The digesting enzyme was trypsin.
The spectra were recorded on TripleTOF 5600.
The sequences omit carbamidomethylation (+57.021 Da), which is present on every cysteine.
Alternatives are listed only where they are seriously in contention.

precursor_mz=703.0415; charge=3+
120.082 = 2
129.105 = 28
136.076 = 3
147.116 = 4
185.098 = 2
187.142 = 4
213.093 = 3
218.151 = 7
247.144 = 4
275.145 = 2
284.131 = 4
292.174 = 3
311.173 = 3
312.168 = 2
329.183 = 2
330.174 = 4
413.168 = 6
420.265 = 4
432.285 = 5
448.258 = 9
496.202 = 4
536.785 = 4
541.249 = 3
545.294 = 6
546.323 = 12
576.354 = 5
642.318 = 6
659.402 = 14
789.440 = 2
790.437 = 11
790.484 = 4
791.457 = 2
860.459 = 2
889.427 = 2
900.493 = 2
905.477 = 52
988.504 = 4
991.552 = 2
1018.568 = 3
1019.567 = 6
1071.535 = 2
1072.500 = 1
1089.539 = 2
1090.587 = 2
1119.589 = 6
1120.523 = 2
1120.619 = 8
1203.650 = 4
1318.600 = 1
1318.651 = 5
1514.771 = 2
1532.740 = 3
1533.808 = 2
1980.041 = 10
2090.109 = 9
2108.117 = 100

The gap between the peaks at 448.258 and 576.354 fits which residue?
A gap of 128.096 fits lysine (K), residue mass 128.095.

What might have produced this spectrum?
KYGVKPDAETLDMLNTIAK
Probability: 0.99
Close rivals: nothing close

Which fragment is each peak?
ion	m/z
y1	147.116
y2	218.151
y4	432.285
y5	546.323
y6	659.402
y7	790.437
y8	905.477
y9	1018.568
y10	1119.589
b4	448.258
b5	576.354
b9	988.504
b10	1089.539
y14-NH3	1514.771
b10-H2O	1071.535
int. LNT-H2O	311.173
int. LNT	329.183
int. PDAE	413.168
Y immonium	136.076

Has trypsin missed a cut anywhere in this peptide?
Yes, 1; the enzyme did not cut after K1.

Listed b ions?
b4, b5, b9 and b10.

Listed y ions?
y1, y2, y4, y5, y6, y7, y8, y9 and y10.

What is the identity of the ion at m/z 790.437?
The signal at m/z 790.437 corresponds to y7, namely the last 7 residues (MLNTIAK), charge 1+.